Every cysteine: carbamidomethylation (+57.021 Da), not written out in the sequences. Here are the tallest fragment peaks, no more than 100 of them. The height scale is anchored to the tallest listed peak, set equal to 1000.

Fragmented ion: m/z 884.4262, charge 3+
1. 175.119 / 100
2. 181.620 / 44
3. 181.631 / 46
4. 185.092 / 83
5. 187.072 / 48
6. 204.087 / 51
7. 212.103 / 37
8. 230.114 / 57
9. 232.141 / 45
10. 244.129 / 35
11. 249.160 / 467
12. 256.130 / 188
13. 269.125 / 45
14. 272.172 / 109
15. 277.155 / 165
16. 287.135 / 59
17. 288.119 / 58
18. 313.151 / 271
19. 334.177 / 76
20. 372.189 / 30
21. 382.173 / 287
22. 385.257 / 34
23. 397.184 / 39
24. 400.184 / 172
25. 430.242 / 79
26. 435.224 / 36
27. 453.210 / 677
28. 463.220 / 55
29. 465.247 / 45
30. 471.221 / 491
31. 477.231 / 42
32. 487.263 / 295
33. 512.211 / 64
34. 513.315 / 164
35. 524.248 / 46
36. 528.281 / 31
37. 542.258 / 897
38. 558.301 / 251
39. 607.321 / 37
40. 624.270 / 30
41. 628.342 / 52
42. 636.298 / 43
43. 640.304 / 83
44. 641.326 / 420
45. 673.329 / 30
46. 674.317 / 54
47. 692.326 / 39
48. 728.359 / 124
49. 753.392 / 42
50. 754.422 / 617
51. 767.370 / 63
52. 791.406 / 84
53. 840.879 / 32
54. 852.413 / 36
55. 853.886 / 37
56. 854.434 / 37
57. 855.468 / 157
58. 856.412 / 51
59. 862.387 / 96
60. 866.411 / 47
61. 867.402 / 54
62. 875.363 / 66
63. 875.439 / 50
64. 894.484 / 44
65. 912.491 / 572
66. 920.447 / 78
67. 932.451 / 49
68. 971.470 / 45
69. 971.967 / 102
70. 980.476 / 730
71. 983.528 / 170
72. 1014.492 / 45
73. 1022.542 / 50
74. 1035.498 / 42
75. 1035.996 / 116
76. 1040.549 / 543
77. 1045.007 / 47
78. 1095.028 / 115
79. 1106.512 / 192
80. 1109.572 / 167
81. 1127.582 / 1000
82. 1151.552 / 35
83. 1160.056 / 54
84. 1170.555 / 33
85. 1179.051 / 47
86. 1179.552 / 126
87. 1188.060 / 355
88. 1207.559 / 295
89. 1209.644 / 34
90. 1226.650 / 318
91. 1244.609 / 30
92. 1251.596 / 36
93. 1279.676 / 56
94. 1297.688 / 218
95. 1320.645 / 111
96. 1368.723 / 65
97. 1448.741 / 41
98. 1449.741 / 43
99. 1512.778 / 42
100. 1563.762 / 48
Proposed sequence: YLGETQPNGQDKITGEEYDQLPR (firm, 99%)
Mods: none | Cleavages seen: 17 of 22 | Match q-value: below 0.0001 | Observed mass: 2650.257 Da | Order not fixed by the main ion series: T5-Q6, P7-Q10, G15-E16
Matched peaks: y1 +R 175.119; y2 +P 272.172; y3 +L 385.257; y4 +Q 513.315; y5 +D 628.342; y6 +Y 791.406; y7 +E 920.447; y9 +GE 1106.512; y10 +T 1207.559; y11 +I 1320.645; y12 +K 1448.741; y13 +D 1563.762; y17++ 980.476; y19++ +TQ 1095.028; y21++ +GE 1188.060; y22++ +L 1244.609; b2 +YL 277.155; b3 +G 334.177; b4 +E 463.220; b6 +TQ 692.326; b16++ 866.411; y17-H2O++ 971.470; y17-NH3++ 971.967; y18-H2O++ 1035.498; y18-NH3++ 1035.996; y21-H2O++ 1179.051; y21-NH3++ 1179.552; b6-H2O 674.317; a2 249.160; a4 435.224; internal PNG 269.125; internal GET 288.119; internal QDK 372.189; internal QPNG 397.184; internal PNGQD 512.211; internal PNGQDK 640.304; y12 M+1 1449.741

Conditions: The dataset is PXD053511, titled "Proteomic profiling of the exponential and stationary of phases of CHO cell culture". Organism: Cricetulus griseus. Sample details: strain: CHO-K1GS (non-antibody producing); material: cell pellet; medium: CD FortiCHO with 4 mM L-glutamine; treatment: cycloheximide before harvest; dose: 100 µg/ml for 5 min; time: 96 h (exponential phase). Proteolysis: trypsin. Instrument: Orbitrap Eclipse; fragmentation: HCD.